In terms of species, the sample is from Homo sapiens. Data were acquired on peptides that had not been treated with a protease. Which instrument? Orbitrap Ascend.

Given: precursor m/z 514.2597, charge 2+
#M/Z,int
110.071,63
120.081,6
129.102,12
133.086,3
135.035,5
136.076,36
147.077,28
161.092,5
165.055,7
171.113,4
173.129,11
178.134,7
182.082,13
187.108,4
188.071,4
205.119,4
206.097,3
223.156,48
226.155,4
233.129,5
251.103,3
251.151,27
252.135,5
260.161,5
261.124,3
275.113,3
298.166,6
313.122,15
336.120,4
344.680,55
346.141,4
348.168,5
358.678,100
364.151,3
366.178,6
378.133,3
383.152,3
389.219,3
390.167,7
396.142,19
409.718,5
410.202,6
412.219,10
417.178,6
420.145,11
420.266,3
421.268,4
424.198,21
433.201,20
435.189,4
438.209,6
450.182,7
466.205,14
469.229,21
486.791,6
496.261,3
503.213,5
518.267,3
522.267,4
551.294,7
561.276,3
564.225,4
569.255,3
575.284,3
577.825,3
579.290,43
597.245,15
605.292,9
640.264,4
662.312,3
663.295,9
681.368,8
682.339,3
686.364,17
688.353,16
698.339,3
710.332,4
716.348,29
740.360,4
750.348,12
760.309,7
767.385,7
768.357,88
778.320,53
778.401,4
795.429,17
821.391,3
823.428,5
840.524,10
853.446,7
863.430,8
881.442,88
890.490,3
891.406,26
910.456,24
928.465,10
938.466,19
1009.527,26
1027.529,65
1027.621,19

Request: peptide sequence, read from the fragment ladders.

The precursor has m/z 514.2597 and charge 2+, which gives a neutral mass of 1026.505 Da.

b series (read from the N-terminus; start 1.007, a proton):
b2 226.155: +225.148 = a gap that may be K + P (this step gives no order)
b3 389.219: +163.064 = Y
b4 518.267: +129.048 = E
b5 605.292: +87.025 = S
b6 768.357: +163.065 = Y
b7 881.442: +113.085 = L/I
b8 938.466: +57.024 = G
Interval from the last b ion to the full peptide (MH+ less H2O): 71.04 = A

That gives [225.148 Da]YESYLGA; these steps do not settle the rest. Each L may be isoleucine.

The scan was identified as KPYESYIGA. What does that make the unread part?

KP accounts for the 225.148 gap (calc. 225.148).
Total: 1026.502 Da calculated, 1026.505 Da from the precursor.

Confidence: 99%
Ions assigned:
* 136.08 = imm Y
* 147.08 = y2
* 226.16 = b2
* 260.16 = y3
* 389.22 = b3
* 390.17 = internal PYE
* 518.27 = b4
* 605.29 = b5
* 640.26 = internal PYESY
* 740.36 = a6
* 750.35 = b6-H2O
* 768.36 = b6
* 853.45 = a7
* 863.43 = b7-H2O
* 881.44 = b7
* 938.47 = b8
Probably mixed in: HIDVGGHMY (2+), giving y1 182.08, b2 251.15, y2 313.12, b3 366.18, y3 450.18, b5 522.27, y5 564.23, b6 579.29, y6 663.30, b7 716.35, y7 778.32, y8 891.41